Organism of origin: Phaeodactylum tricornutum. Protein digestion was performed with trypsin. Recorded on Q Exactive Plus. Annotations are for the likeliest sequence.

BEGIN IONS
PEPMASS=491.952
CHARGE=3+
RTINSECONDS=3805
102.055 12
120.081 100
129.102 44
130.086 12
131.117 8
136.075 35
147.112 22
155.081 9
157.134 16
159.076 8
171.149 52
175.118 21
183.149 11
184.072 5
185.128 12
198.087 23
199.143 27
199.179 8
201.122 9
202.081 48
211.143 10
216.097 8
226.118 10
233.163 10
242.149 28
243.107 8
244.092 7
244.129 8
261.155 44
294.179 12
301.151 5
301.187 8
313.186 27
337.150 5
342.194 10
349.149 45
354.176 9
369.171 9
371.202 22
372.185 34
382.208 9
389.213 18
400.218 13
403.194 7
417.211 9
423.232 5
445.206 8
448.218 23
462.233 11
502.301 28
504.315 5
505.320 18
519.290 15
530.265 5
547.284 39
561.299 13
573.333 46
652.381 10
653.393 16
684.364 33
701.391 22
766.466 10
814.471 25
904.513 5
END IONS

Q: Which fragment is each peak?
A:
  147.112 y1 +K
  261.155 y2 +N
  389.213 y3 +Q
  502.301 y4 +L
  573.333 y5 +A
  701.391 y6 +Q
  814.471 y7 +I
  199.143 b2 +VV
  400.218 b4 +SN
  547.284 b5 +F
  129.102 y1-H2O
  130.086 y1-NH3
  244.129 y2-NH3
  371.202 y3-H2O
  372.185 y3-NH3
  684.364 y6-NH3
  382.208 b4-H2O
  171.149 a2
  519.290 a5
  157.134 AL-CO internal
  184.072 SN-H2O internal
  185.128 AL internal
  202.081 SN internal
  242.149 IQ internal
  243.107 QN internal
  301.151 VSN internal
  313.186 IQA internal
  349.149 SNF internal
  448.218 VSNF internal
  462.233 SNFI internal
  120.081 Imm-F

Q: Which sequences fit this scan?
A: VVSNFIIQALQNK [0.99]